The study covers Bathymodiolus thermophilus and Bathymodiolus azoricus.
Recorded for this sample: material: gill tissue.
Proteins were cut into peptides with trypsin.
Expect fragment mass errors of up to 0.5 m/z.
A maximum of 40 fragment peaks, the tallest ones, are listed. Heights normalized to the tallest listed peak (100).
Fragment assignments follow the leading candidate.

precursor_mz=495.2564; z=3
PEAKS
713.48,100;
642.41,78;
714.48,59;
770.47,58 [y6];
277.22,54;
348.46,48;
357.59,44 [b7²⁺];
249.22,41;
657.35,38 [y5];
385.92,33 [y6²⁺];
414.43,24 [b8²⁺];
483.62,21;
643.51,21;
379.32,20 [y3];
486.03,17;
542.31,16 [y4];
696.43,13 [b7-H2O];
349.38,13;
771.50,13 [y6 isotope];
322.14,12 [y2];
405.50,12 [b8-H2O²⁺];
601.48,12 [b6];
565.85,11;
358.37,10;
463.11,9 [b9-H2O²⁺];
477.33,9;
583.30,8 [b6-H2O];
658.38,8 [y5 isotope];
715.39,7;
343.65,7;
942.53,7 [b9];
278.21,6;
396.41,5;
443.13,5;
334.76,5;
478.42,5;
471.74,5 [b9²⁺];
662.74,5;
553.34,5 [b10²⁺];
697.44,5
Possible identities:
  AAQTQTILDYGFR (0.99)
Mods: none | Chemical formula: C66H102N18O21 | Theoretical neutral mass: 1482.7467 Da | Bonds covered: 6 of 12 | Observed mass: 1482.747 Da